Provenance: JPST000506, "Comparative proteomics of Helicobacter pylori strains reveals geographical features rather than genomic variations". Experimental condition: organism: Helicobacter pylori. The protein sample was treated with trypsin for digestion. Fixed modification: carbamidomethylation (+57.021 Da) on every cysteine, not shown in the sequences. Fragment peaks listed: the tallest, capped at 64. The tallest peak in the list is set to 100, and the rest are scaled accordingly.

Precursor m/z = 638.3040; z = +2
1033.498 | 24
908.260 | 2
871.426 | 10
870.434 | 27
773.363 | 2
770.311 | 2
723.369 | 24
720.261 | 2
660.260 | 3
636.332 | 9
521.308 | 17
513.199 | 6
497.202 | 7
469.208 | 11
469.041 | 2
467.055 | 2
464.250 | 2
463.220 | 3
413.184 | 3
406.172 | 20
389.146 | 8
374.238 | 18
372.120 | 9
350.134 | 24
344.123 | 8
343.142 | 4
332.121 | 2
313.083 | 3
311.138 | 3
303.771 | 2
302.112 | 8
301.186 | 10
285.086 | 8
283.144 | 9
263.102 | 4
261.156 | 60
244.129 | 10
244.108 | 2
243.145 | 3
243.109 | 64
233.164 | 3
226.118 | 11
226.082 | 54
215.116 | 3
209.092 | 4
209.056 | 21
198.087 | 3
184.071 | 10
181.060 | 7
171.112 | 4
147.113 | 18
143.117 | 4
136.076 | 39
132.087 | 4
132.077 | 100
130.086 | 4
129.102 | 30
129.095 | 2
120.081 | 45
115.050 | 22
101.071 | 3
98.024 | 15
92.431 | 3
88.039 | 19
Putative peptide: NQYFSDFINK (confident)
Mods: none | Elemental formula: C59H82N14O18 | Precursor error: +0.2 ppm | Backbone bonds with an ion: 8 of 9 | Stretches of unproven order: N1-Q2
What each peak is: 147.11 y1 | 261.16 y2 | 374.24 y3 | 521.31 y4 | 636.33 y5 | 723.37 y6 | 870.43 y7 | 1033.50 y8 | 243.11 b2 | 406.17 b3 | 129.10 y1-H2O | 130.09 y1-NH3 | 243.15 y2-H2O | 244.13 y2-NH3 | 226.08 b2-NH3 | 389.15 b3-NH3 | 215.12 a2 | 263.10 internal DF | 283.14 internal YF-CO | 311.14 internal YF | 350.13 internal FSD | 463.22 internal SDFI | 497.20 internal FSDF | 513.20 internal YFSD | 88.04 imm(D) | 101.07 imm(Q) | 120.08 imm(F) | 136.08 imm(Y)